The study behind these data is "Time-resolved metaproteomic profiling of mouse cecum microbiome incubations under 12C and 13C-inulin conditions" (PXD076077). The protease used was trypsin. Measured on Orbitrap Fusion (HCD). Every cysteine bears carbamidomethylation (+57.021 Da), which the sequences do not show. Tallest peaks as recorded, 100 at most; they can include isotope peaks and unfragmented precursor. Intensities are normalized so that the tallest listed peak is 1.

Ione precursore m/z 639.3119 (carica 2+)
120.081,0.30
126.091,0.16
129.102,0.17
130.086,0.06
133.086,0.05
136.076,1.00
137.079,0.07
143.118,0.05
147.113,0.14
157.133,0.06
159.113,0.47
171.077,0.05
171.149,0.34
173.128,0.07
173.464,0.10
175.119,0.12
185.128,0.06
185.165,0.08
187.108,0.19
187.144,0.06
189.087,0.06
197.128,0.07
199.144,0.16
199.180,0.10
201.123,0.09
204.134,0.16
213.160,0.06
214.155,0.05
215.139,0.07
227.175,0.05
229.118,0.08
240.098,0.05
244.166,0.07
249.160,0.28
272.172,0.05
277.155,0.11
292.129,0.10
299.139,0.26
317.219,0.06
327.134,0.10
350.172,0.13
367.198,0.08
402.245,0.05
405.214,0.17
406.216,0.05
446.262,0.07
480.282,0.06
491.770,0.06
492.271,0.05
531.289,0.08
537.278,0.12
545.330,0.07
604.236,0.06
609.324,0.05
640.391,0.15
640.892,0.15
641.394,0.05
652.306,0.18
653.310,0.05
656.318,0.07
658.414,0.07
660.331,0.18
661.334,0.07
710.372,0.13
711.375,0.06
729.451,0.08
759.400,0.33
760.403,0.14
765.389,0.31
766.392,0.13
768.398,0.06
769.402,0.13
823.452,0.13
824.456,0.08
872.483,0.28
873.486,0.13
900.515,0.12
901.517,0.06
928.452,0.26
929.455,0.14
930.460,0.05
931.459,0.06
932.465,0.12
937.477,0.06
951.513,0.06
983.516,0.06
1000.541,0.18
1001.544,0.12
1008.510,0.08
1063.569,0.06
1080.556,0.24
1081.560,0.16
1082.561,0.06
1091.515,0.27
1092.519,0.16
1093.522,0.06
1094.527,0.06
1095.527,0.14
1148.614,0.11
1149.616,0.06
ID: SVYYIDNTFR
Conf.: firm
Formula: C59H84N14O18
Theoretical neutral mass: 1276.6088 Da
Precursor error: +0.3 ppm
Neutral mass: 1276.609 Da
Specificity: one end was not made by the enzyme
Stretches of unproven order: S1-V2, N7-F9
Ions assigned:
m/z 120.081: imm. F
m/z 136.076: imm. Y
m/z 137.079: imm. Y+i
m/z 159.113: a2
m/z 175.119: y1
m/z 187.108: b2
m/z 350.172: b3
m/z 537.278: y4
m/z 652.306: y5
m/z 653.310: y5+i
m/z 765.389: y6
m/z 766.392: y6+i
m/z 928.452: y7
m/z 929.455: y7+i
m/z 930.460: y7+2i
m/z 1091.515: y8
m/z 1092.519: y8+i
m/z 1093.522: y8+2i
m/z 1094.527: y8+3i